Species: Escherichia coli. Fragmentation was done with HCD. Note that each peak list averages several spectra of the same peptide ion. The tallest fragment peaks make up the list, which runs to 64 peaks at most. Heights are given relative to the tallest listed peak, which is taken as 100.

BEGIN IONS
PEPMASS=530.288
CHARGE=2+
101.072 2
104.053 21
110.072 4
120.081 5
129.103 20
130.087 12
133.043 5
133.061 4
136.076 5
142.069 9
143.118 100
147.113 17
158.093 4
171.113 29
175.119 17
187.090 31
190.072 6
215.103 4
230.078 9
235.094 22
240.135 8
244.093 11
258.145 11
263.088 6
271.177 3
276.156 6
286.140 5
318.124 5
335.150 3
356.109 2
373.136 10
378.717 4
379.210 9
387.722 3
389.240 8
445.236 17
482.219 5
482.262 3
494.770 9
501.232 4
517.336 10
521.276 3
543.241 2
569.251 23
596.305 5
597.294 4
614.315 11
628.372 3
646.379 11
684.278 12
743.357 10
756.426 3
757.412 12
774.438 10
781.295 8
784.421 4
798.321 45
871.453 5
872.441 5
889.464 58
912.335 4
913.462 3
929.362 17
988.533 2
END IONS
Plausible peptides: {"AVDQEKLEK": 0.99}
Modifications: none | Chemical formula: C45H78N12O17 | Explained intensity: 56% | Residues the ladder does not order: none
Identified fragments: 147.113 y(1); 276.156 y(2); 389.240 y(3); 517.336 y(4); 646.379 y(5); 774.438 y(6); 387.722 y(6)(2+); 889.464 y(7); 445.236 y(7)(2+); 988.533 y(8); 494.770 y(8)(2+); 171.113 b(2); 286.140 b(3); 543.241 b(5); 784.421 b(7); 913.462 b(8); 129.103 y(1)-18; 130.087 y(1)-17; 628.372 y(5)-18; 756.426 y(6)-18; 757.412 y(6)-17; 378.717 y(6)-18(2+); 379.210 y(6)-17(2+); 871.453 y(7)-18; 872.441 y(7)-17; 143.118 a(2); 258.145 a(3); 215.103 int. VD; 244.093 int. DQ; 373.136 int. DQE; 501.232 int. DQEK; 101.072 immonium Q